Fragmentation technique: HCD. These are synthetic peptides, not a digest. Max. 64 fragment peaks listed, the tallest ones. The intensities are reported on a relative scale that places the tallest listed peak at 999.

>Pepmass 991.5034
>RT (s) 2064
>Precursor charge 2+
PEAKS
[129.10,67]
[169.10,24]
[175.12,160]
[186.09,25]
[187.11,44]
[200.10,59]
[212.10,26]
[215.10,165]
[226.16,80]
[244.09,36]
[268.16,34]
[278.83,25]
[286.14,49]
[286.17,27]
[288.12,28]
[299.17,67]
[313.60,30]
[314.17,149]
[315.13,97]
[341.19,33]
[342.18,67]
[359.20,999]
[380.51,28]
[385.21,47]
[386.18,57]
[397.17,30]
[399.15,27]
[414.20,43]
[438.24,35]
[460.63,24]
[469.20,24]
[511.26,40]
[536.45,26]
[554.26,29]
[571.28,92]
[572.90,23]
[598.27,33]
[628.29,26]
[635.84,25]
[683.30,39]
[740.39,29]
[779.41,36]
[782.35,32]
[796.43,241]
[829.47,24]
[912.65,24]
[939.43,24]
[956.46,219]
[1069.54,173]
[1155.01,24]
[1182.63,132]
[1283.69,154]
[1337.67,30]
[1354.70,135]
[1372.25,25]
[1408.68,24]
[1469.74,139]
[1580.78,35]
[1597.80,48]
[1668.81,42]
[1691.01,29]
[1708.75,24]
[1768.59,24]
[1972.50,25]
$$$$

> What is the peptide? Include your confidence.
#1 VDVAQDATLIC[Carbamidomethyl]PKPDPSR 99%

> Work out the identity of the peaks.
175.12 is y1+ | 187.11 is a2+ | 200.10 is int AQ | 215.10 is b2+ | 226.16 is int PK | 244.09 is int QD | 286.14 is int DVA | 286.17 is a3+ | 288.12 is int DAT | 299.17 is int VAQ | 314.17 is b3+ | 315.13 is int AQD | 341.19 is y3-H2O+ | 342.18 is y3-NH3+ | 359.20 is y3+ | 385.21 is b4+ | 386.18 is int C[Carbamidomethyl]PK | 414.20 is int DVAQ | 438.24 is int PKPD | 554.26 is y5-NH3+ | 571.28 is y5+ | 628.29 is b6+ | 779.41 is y7-NH3+ | 796.43 is y7+ | 939.43 is y8-NH3+ | 956.46 is y8+ | 1069.54 is y9+ | 1182.63 is y10+ | 1283.69 is y11+ | 1337.67 is y12-NH3+ | 1354.70 is y12+ | 1469.74 is y13+ | 1580.78 is y14-NH3+ | 1597.80 is y14+

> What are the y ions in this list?
y1, y3, y5, y7, y8, y9, y10, y11, y12, y13 and y14.

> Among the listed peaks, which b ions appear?
b2, b3, b4 and b6.